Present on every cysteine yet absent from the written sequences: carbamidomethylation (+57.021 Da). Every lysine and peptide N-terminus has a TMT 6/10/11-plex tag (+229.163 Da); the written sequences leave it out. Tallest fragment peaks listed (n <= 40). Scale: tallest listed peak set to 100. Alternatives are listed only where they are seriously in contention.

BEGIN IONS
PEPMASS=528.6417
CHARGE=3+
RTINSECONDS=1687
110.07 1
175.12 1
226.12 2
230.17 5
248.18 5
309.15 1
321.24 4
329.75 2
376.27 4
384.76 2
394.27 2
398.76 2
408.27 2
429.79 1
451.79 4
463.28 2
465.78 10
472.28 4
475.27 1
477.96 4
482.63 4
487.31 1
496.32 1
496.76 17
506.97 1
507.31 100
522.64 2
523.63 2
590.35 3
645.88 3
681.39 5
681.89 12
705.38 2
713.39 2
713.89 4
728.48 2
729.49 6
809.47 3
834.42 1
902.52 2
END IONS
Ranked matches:
1) KEVDM[Oxidation]MK: 75%
2) KEVDMM[Oxidation]K: 20%
The site of the modification is ambiguous.
Protein match: Dimethylargininase (DDAH1, A0ABI7YPM5) | Organism: Felis catus | Observed mass: 1582.903 Da
Explained peaks for the first candidate: 230.17: cleaved tag, 376.27: y1, 408.27: b3^2+, 465.78: b4^2+, 507.31: y2, 522.64: parent-H2O^3+, 590.35: y3-CH4SO, 705.38: y4-CH4SO

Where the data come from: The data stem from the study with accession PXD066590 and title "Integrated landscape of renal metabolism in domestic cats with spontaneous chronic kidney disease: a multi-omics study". The material is from Felis catus. Sample conditions: material: kidney cortex. Proteins were digested with trypsin. The mass spectrometer used for acquisition was Orbitrap Fusion Lumos.